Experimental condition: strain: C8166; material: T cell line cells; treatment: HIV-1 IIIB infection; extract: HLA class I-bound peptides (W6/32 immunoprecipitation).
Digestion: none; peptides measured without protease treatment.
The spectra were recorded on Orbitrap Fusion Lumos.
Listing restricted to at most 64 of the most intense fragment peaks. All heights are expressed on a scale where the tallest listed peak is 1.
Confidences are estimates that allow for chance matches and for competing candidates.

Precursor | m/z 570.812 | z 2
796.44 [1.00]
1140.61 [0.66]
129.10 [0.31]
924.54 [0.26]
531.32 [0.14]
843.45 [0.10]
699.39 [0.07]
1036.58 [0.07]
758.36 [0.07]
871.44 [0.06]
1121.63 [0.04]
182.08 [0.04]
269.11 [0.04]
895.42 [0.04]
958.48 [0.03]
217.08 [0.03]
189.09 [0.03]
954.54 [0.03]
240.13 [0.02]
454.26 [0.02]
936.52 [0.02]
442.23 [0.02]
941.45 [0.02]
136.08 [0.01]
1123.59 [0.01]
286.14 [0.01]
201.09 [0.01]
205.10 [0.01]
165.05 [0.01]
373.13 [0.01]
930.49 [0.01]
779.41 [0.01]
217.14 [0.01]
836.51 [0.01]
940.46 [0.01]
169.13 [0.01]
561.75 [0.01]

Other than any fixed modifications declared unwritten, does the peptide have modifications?
Nope.

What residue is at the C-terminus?
Residue: tryptophan (W).

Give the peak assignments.
189.09 = a(2)+, 205.10 = y(1)+, 217.08 = b(2)+, 442.23 = b(4)+, 454.26 = y(7)-NH3++, 699.39 = y(5)+, 779.41 = y(6)-NH3+, 796.44 = y(6)+, 924.54 = y(7)+, 936.52 = b(8)+, 1140.61 = precursor+

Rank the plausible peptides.
SEKPPRLQW - very high, 99%

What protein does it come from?
Cytoplasmic 60S subunit biogenesis factor ZNF622 (ZNF622, Q969S3), residues 174 to 182.